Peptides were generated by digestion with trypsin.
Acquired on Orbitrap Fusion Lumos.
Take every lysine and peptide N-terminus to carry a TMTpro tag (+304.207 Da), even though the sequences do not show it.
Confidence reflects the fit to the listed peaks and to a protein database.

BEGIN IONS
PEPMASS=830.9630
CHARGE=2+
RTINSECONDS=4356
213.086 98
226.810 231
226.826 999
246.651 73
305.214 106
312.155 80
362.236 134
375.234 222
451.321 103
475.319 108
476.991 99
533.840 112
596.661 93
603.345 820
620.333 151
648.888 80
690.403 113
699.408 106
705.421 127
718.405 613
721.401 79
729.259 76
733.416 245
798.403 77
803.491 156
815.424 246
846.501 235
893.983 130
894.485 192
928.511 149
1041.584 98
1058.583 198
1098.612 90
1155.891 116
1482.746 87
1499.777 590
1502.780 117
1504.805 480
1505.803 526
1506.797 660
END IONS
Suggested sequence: GSNGILPDVESLR - 99%
Modifications: only the fixed ones | Formula: C65[13C]7H122N18[15N]2O24 | Mass error: -0.1 ppm | Share of listed intensity explained: 33% | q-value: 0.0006 | Cleavage: one end was not made by the enzyme | Order taken from the database: S2-N3, P7-D8, V9-E10, S11-R13
Peak labels: {"305.21": "whole tag", "312.16": "PDV internal", "362.24": "b1", "375.23": "y3", "603.35": "y5", "620.33": "b4", "705.42": "a5", "733.42": "b5", "798.40": "y7-NH3", "815.42": "y7", "846.50": "b6", "928.51": "y8", "1041.58": "y9", "1058.58": "b8", "1098.61": "y10"}